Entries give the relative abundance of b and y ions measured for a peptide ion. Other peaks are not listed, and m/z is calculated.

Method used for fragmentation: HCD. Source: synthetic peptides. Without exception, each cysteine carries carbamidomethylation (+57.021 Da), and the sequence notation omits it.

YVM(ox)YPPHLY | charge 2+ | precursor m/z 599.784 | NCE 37
182.0812 66 y1+
263.1390 226 b2+
295.1652 54 y2+
313.6685 23 y5++
410.1744 175 b3+
432.2242 212 y3+
529.2769 192 y4+
573.2377 18 b4+
626.3297 999 y5+
670.2905 17 b5+
767.3433 17 b6+
789.3930 78 y6+
936.4284 45 y7+
1035.4968 13 y8+

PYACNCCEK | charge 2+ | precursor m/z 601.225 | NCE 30
147.1128 161 y1+
261.1234 410 b2+
332.1605 189 b3+
436.1860 60 y3+
552.6990 60 y8++
596.2167 44 y4+
710.2596 150 y5+
870.2903 317 y6+
941.3274 999 y7+
1104.3907 509 y8+

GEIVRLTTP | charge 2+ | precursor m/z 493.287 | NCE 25
116.0706 937 y1+
187.0713 168 b2+
217.1183 270 y2+
300.1554 85 b3+
555.3250 84 b5+
587.3511 96 y5+
668.4090 63 b6+
686.4196 228 y6+
769.4567 314 b7+
799.5036 272 y7+
870.5043 999 b8+

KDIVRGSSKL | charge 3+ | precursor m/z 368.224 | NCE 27
132.1019 294 y1+
260.1969 53 y2+
357.2133 135 b3+
373.7296 117 y7++
378.7218 49 b7++
422.2378 133 b8++
430.2716 204 y8++
486.2853 168 b9++
487.7851 999 y9++
746.4519 86 y7+
843.4683 372 b8+

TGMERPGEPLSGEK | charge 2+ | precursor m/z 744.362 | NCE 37
147.1128 573 y1+
159.0764 90 b2+
276.1554 119 y2+
333.1768 362 y3+
419.1595 74 b4+
420.2089 480 y4+
429.6924 177 b8++
478.2187 127 b9++
533.2930 56 y5+
575.2606 345 b5+
630.3457 324 y6+
693.8377 109 y13++
729.3348 62 b7+
858.3774 999 b8+
913.4625 239 y9+
1068.5143 254 b10+
1155.5463 134 b11+
1198.6062 62 y11+
1212.5677 156 b12+
1341.6104 254 b13+